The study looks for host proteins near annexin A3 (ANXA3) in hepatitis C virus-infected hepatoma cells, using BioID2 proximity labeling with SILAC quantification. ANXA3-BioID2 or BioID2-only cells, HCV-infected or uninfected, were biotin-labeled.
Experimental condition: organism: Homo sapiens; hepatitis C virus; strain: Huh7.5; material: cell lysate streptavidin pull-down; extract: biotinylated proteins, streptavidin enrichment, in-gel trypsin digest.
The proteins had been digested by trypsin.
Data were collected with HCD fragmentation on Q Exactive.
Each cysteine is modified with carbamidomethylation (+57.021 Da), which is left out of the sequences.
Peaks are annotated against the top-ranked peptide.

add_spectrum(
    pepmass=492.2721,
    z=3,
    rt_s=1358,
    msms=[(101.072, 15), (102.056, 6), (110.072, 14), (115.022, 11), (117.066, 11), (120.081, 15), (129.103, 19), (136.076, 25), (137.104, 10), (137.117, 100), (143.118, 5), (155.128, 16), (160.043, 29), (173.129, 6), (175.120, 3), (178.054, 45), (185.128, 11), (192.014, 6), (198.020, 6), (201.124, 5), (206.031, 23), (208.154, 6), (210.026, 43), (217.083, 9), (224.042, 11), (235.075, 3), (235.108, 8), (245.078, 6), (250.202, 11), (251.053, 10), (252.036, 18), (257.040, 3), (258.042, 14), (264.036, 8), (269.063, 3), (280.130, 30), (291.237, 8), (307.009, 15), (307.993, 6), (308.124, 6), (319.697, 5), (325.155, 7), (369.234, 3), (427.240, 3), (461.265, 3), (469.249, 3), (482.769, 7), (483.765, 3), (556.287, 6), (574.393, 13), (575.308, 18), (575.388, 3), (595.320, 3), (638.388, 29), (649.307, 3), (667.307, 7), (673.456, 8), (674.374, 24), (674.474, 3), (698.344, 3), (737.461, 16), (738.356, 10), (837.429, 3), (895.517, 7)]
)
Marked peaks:
155.13: y1
291.24: y2
638.39: y5
319.70: y5++
737.46: y6
369.23: y6++
895.52: y8
208.15: b2
667.31: b6
738.36: b7
837.43: b8
137.12: y1-H2O
574.39: y5-CH4SO
673.46: y6-CH4SO
649.31: b6-H2O
325.16: b6-H2O++
101.07: Imm-Q
102.06: Imm-E
Rank 1: AK(+8)DEQSAVSM(ox)LK(+8)K(+8) (prob. 99%)
Mods: a heavy SILAC label on K2, oxidation on M10, a heavy SILAC label on K12 and a heavy SILAC label on K13; Monoisotopic mass: 1473.7923 Da; Error: +1.5 ppm; Explained intensity: 33%; From protein: Spectrin beta chain, non-erythrocytic 1 (SPTBN1, Q01082); Location: 1621-1633; Observed mass: 1473.794 Da; Residues the ladder does not order: A1-K2, D3-Q5, S9-L11